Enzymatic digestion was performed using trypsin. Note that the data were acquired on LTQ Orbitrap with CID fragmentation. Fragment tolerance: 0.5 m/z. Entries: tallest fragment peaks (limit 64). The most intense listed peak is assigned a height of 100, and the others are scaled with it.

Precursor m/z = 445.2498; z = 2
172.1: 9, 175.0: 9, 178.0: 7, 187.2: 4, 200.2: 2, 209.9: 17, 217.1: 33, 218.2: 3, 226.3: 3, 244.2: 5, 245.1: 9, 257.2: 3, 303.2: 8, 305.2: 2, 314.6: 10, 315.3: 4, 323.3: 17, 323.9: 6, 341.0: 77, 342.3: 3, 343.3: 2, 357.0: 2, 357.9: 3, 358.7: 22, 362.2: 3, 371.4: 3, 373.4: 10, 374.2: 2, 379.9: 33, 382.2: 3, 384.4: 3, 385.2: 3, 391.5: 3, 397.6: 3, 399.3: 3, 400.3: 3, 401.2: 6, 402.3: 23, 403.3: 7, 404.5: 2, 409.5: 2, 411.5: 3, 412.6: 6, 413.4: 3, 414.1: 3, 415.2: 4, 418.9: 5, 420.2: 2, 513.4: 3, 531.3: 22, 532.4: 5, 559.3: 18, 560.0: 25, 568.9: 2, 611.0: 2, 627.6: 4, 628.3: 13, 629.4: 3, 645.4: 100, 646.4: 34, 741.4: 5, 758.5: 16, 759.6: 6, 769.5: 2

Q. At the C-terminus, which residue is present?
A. Arginine, R.

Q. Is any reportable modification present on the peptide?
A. No, none to report.

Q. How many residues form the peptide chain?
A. It contains 7 residues.

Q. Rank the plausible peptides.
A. MLNEVKR
P(correct): 99%

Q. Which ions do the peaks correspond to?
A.
175.0 → y1
217.1 → a2
245.1 → b2
303.2 → y2
323.3 → y5++
341.0 → b3-H2O
379.9 → y6++
402.3 → y3
403.3 → y3 13C
531.3 → y4
532.4 → y4 13C
559.3 → a5
628.3 → y5-NH3
629.4 → y5-NH3 13C
645.4 → y5
646.4 → y5 13C
741.4 → y6-NH3
758.5 → y6
759.6 → y6 13C

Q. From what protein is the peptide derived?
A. Kininogen-1 (KNG1, P01042), residues 178 to 184.